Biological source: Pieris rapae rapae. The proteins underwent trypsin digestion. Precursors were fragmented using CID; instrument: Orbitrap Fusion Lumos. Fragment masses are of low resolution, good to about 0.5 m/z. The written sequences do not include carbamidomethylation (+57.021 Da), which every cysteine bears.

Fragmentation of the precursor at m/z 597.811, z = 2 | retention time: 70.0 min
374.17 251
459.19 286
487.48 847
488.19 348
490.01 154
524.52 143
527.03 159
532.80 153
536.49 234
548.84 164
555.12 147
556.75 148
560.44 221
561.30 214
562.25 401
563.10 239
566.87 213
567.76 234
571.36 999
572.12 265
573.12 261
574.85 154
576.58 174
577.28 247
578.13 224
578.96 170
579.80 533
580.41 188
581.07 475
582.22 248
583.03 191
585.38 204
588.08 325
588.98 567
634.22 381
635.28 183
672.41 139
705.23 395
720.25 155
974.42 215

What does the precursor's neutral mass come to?
1193.607 Da = 2 × (m/z − 1.00728).

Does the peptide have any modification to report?
No, nothing to report.

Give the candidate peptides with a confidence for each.
YGGPDAFINIK [near certain, 99%]

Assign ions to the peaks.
{"588.98": "parent-H2O++", "705.23": "y6+", "634.22": "y5+", "488.19": "y9++", "459.19": "y8++", "374.17": "y3+", "974.42": "y9+", "635.28": "y5+ isotope", "490.01": "b5+"}

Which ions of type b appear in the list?
b5.

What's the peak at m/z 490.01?
The signal at m/z 490.01 is annotated b5+: the first 5 residues (YGGPD), charge 1+.